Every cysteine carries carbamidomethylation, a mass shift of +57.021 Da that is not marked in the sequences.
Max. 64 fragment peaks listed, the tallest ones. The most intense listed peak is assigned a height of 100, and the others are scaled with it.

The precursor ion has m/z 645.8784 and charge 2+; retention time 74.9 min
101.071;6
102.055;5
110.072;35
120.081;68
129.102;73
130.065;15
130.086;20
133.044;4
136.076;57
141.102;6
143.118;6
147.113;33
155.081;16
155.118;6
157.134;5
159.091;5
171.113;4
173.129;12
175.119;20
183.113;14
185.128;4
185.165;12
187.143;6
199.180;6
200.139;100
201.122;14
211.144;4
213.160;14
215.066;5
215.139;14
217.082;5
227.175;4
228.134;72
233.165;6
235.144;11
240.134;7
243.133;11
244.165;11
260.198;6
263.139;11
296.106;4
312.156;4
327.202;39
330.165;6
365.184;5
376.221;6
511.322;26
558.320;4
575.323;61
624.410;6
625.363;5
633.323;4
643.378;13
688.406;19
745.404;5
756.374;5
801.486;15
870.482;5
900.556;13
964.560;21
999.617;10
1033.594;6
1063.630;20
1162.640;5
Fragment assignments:
* 200.139 = a2
* 129.102 = y1-H2O
* 228.134 = b2
* 575.323 = y5
* 136.076 = Imm-Y
* 327.202 = b3
* 147.113 = y1
* 511.322 = y5-CH4SO
* 964.560 = y8
* 130.086 = y1-NH3
* 1063.630 = y9
* 688.406 = y6
* 801.486 = y7
* 213.160 = int. IV
* 201.122 = y2-NH3
* 900.556 = y8-CH4SO
* 185.165 = int. IV-CO
* 263.139 = int. VY
* 235.144 = int. VY-CO
* 999.617 = y9-CH4SO
* 376.221 = int. IVY
* 624.410 = y6-CH4SO
* 199.180 = int. II-CO
* 365.184 = y3
* 227.175 = int. II
* 211.144 = int. IP
Suggested sequence: NIVYIIPIM(ox)AK (confidence 99%)
Modifications: oxidation on M9
Calculated monoisotopic mass: 1289.7417 Da
Error: +0.4 ppm
Backbone bonds with an ion: 7 of 10
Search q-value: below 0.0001
Species: Nasonia vitripennis
Order not shown by the fragments: N1-I2, P7-I8, M9-A10

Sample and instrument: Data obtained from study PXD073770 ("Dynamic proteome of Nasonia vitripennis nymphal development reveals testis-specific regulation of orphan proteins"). The sample was taken from Nasonia vitripennis. Proteins were digested with trypsin. Recorded on Q Exactive HF.